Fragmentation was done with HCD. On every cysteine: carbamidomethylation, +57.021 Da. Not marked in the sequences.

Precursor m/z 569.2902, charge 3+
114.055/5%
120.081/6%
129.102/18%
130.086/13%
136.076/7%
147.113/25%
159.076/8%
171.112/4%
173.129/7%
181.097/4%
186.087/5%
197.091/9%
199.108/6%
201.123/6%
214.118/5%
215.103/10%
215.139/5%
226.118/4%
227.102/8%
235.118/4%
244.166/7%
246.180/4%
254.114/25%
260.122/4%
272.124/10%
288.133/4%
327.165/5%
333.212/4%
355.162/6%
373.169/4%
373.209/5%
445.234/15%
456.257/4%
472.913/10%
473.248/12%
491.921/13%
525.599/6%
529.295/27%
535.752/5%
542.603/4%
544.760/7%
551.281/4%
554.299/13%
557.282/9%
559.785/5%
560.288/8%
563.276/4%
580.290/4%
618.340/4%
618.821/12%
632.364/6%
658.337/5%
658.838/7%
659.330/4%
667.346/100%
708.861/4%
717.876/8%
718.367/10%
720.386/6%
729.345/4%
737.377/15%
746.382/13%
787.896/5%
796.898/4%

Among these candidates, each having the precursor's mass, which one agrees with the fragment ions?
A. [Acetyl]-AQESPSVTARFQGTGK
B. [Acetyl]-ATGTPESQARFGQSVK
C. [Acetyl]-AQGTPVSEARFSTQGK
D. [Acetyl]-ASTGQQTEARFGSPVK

Answer: B

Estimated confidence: 99%
Matched peaks: 114.055 [b1]; 120.081 [imm. F]; 129.102 [y1-18]; 130.086 [y1-17]; 147.113 [y1]; 159.076 [TG internal]; 171.112 [TP-28 internal]; 181.097 [TP-18 internal]; 186.087 [GQ internal]; 197.091 [b2-18]; 199.108 [TP internal]; 215.103 [b2]; 227.102 [PE internal]; 246.180 [y2]; 254.114 [b3-18]; 260.122 [TGT internal]; 272.124 [b3]; 333.212 [y3]; 355.162 [b4-18]; 373.169 [b4]; 554.299 [y10^2+]; 618.821 [y11^2+]; 658.337 [y12-18^2+]; 658.838 [y12-17^2+]; 667.346 [y12^2+]; 708.861 [y13-18^2+]; 717.876 [y13^2+]; 737.377 [y14-18^2+]; 746.382 [y14^2+]; 787.896 [y15-18^2+]; 796.898 [y15^2+]